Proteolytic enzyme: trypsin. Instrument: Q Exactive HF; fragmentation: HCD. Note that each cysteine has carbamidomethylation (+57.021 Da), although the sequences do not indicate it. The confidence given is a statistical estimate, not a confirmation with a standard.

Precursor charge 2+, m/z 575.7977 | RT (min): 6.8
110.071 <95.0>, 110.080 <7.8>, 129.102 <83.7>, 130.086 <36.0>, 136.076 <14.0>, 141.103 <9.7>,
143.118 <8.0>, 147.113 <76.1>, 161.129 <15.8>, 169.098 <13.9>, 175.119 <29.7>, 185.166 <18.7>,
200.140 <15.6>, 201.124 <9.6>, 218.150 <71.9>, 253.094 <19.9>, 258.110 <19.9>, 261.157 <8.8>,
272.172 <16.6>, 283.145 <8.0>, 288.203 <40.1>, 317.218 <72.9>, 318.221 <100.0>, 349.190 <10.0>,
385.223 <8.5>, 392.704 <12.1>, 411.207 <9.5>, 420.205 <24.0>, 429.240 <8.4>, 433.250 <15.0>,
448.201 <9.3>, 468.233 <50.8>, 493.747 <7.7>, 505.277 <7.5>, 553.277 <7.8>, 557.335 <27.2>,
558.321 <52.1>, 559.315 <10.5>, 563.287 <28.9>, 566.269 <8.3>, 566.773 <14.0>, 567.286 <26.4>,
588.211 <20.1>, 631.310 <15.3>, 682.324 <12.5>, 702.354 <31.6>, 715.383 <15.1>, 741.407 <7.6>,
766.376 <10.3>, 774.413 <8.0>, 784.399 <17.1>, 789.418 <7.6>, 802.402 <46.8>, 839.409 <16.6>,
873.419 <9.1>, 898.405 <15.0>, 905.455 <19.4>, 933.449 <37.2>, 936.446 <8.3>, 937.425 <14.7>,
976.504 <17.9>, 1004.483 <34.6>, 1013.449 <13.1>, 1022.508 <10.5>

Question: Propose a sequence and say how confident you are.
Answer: {"RLDASTASMAK": "99%"}

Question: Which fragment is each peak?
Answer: y1-18 129.102; y1-17 130.086; y1 147.113; y2-18 200.140; y2-17 201.124; y2 218.150; y3 349.190; b3 385.223; b8-18(2+) 392.704; precursor-17(2+) 567.286; y8 766.376; a8 774.413; b8-18 784.399; b8 802.402; a9 905.455; b9 933.449; b10 1004.483

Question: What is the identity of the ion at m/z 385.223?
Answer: The peak at m/z 385.223 is b3: the first 3 residues (RLD), charge 1+.

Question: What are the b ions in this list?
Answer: b3, b8, b9 and b10.